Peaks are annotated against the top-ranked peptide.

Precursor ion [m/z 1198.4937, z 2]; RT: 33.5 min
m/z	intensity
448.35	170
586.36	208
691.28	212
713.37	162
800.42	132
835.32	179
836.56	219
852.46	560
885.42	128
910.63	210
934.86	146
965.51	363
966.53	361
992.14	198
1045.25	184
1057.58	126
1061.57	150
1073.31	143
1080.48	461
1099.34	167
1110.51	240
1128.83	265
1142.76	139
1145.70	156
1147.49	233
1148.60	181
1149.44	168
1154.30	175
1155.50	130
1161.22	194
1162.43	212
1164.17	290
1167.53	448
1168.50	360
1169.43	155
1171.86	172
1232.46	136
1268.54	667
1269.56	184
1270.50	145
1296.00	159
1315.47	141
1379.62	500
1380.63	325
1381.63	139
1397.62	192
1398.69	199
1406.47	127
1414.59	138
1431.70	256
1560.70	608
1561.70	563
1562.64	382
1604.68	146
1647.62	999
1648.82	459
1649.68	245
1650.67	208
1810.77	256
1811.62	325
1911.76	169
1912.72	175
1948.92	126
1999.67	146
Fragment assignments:
448.35  y4
586.36  b6
691.28  y5
835.32  y6-NH3
836.56  b8
852.46  y6
965.51  y7
1080.48  y8
1110.51  b10-H2O
1167.53  y9
1168.50  y9 M+1
1268.54  y10
1269.56  y10 M+1
1397.62  y11
1398.69  y11 M+1
1414.59  b13-NH3
1431.70  b13
1560.70  y12
1561.70  y12 M+1
1647.62  y13
1810.77  y14
1811.62  y14 M+1
1911.76  y15
1912.72  y15 M+1
1948.92  b16
Ranking:
  TPQASTYSYETSDLC[+58.0055]Y[+79.9663]TAEK (0.90)
Precursor neutral mass: 2394.973 Da

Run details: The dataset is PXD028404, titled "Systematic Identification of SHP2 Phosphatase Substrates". The origin of the sample is Homo sapiens. Experimental condition: strain: HEK293 SHP2 knockout; material: cells; genotype: SHP2 C459S/D425A substrate-trapping mutant; treatment: EGF; extract: SHP2 substrate-trap immunoprecipitation, PolyMAC phosphopeptide enrichment. Protein cleavage by trypsin. The instrument in this experiment was LTQ Orbitrap Velos; ions were fragmented by CID. Fragment tolerance: 0.5 m/z.